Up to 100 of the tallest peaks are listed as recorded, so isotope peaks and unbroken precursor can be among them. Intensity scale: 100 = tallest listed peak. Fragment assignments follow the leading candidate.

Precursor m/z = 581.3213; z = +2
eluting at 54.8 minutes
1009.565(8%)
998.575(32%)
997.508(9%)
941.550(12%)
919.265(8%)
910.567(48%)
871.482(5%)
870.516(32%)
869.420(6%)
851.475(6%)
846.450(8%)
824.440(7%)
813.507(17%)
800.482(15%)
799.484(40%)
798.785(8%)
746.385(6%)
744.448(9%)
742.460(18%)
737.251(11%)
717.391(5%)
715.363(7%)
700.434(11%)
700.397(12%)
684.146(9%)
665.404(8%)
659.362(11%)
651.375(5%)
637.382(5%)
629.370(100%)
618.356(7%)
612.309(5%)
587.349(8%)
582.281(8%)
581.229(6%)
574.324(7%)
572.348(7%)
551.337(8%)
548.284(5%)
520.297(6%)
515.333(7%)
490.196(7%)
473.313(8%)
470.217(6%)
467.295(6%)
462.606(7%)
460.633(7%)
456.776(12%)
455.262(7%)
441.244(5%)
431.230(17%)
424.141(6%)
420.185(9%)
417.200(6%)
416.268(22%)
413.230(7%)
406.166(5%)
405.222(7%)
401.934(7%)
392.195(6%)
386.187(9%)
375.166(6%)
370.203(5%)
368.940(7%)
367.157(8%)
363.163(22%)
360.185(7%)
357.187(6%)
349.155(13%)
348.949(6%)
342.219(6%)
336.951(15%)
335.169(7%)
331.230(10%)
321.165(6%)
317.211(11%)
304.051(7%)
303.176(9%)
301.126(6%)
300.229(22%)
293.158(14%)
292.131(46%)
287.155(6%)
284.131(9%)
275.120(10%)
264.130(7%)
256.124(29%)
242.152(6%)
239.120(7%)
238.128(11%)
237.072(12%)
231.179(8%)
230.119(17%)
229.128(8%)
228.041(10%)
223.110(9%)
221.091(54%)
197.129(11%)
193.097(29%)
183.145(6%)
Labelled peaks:
m/z 193.097: a2
m/z 221.091: b2
m/z 229.128: y2-NH3
m/z 242.152: int. AGL
m/z 264.130: a3
m/z 292.131: b3
m/z 303.176: y3
m/z 335.169: a4
m/z 363.163: b4
m/z 392.195: a5
m/z 416.268: y4
m/z 420.185: b5
m/z 515.333: y5
m/z 572.348: y6
m/z 629.370: y7
m/z 742.460: y8
m/z 746.385: b9
m/z 799.484: y9
m/z 800.482: y9+i
m/z 870.516: y10
m/z 941.550: y11
m/z 998.575: y12
Matches:
- YGAAGLGGVLGAR [90%]
Mods: none | Formula: C51H84N16O15 | Monoisotopic mass: 1160.6302 Da | Cleavages seen: 10 of 12

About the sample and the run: Taxonomy: Mus musculus. The peptides result from digestion with trypsin. Spectra were acquired on impact II.